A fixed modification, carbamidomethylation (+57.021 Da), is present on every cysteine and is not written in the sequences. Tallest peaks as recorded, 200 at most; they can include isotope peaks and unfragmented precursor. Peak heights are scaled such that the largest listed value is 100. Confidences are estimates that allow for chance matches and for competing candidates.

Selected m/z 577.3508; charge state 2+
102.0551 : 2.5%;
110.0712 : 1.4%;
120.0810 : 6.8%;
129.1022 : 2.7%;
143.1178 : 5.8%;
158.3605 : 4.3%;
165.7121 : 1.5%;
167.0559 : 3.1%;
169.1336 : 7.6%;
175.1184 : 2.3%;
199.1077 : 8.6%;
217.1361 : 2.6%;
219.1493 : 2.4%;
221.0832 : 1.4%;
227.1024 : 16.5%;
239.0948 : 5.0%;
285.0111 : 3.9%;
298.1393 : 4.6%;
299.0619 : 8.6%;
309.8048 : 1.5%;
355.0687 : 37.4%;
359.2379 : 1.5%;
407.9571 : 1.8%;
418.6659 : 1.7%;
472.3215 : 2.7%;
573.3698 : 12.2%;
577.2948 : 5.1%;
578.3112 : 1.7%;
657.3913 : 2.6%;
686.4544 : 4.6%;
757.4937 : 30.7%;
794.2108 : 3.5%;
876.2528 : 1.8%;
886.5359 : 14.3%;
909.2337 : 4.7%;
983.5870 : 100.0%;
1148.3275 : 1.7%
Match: VAPEALTLLAR, 99%
Mods: none
Elemental formula: C52H92N14O15
Calculated monoisotopic mass: 1152.6867 Da
Mass error: +0.3 ppm
Explained intensity: 64%
Bonds covered: 8 of 10
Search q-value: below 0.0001
Protein's organism: Escherichia coli
Order not fixed by the main ion series: V1-A2, L9-A10
Annotated peaks: 983.59 [y9]; 757.49 [y7]; 227.10 [internal PE]; 886.54 [y8]; 573.37 [y5]; 199.11 [internal PE-28]; 143.12 [a2]; 686.45 [y6]; 298.14 [internal APE]; 472.32 [y4]; 102.06 [imm(E)]; 175.12 [y1]; 359.24 [y3]

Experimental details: Species: Escherichia coli. Sample details: strain: chi1488 (minicell-producing); material: minicells (cell poles); extract: anti-GFP pull-down of MS2-GFP-bound RNA, on-bead tryptic digest. Proteins were proteolysed with trypsin. Instrument of acquisition: Q Exactive Plus. Charge deconvolution was applied to those fragments whose charge was readable.